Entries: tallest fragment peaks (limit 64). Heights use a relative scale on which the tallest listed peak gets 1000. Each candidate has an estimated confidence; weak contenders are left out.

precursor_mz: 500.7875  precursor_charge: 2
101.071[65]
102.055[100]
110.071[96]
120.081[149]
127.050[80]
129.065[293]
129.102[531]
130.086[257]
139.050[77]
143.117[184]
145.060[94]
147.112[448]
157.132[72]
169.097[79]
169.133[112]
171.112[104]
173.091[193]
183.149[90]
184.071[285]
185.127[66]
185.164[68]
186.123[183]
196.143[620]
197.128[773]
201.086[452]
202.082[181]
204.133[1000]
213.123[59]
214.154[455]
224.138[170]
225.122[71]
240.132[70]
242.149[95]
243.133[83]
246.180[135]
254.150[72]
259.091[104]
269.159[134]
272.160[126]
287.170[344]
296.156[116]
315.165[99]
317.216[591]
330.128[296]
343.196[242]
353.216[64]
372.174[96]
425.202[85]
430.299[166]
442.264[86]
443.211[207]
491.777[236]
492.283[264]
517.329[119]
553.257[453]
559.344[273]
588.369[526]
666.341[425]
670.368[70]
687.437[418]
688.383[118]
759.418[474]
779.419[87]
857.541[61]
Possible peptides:
1. QIAEELIGK, 99%
PTMs: none
Calculated monoisotopic mass: 999.5601 Da
Backbone bonds with an ion: 7 of 8
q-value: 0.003
Order not shown by the fragments: Q1-I2
Peak assignments: y1+ 147.112 | y2+ 204.133 | y3+ 317.216 | y4+ 430.299 | y5+ 559.344 | y6+ 688.383 | y7+ 759.418 | b2+ 242.149 | y1-H2O+ 129.102 | y1-NH3+ 130.086 | y2-H2O+ 186.123 | y6-H2O+ 670.368 | b2-H2O+ 224.138 | b2-NH3+ 225.122 | b3-NH3+ 296.156 | b4-NH3+ 425.202 | b5-H2O+ 553.257 | b6-H2O+ 666.341 | b7-H2O+ 779.419 | a1+ 101.071 | a2+ 214.154 | parent-H2O++ 491.777 | int(IG-CO) 143.117 | int(IA-CO) 157.132 | int(IG) 171.112 | int(AE-CO) 173.091 | int(IA) 185.127 | int(AE) 201.086 | int(EL) 243.133 | int(EE) 259.091 | int(AEE) 330.128 | int(EEL) 372.174 | int(IAEE) 443.211 | imm. E 102.055 | parent-H2O++ 13C 492.283

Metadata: Proteins were cut into peptides with trypsin. The instrument used was Q Exactive. Fragment m/z values are singly charged equivalents where a charge could be assigned, and as recorded otherwise.